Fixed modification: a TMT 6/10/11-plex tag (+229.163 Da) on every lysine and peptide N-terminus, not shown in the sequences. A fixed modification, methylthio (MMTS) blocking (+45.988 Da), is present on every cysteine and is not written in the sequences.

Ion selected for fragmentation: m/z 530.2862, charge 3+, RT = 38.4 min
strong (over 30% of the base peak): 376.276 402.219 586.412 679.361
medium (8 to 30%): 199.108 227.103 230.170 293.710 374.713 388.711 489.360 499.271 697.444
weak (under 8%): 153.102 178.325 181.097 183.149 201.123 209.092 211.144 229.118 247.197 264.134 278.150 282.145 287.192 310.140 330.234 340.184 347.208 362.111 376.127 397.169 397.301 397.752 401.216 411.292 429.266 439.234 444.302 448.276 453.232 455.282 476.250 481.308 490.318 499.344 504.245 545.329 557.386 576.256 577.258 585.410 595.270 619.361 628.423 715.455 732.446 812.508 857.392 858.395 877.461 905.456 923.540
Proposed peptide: GDPPT(+79.97)PEPLK
ID confidence: 0.99
PTMs: phosphorylation on T5
Formula: C63[13C]8H116N13[15N]2O23P
Calculated mass: 1587.8315 Da
Cleavages seen: 8 of 9
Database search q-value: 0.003
Observed mass: 1587.837 Da
Labelled peaks:
* 183.149 = int PL-CO
* 199.108 = int PE-CO
* 209.092 = int PE-H2O
* 211.144 = int PL
* 227.103 = int PE
* 230.170 = intact tag
* 287.192 = b1
* 293.710 = y3++
* 310.140 = int DPP
* 340.184 = int EPL
* 376.127 = int PPT(+79.97)
* 376.276 = y1
* 397.752 = y5-H2O++
* 402.219 = b2
* 448.276 = y6-H3PO4++
* 489.360 = y2
* 499.271 = b3
* 545.329 = y8-H3PO4++
* 586.412 = y3
* 679.361 = b5-H3PO4
* 697.444 = y4-H2O
* 715.455 = y4
* 812.508 = y5
* 905.456 = b7-H3PO4

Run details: Material from Mus musculus was analysed. Experimental condition: strain: C57BL/6J; material: quadriceps muscle; extract: TiO2 phosphopeptide enrichment (acetyl-lysine flow-through); sex: male; mixed groups: young, aged, aged + Corylin, pooled reference. Proteolysis: trypsin. Tandem mass spectra were obtained on Orbitrap Fusion Lumos.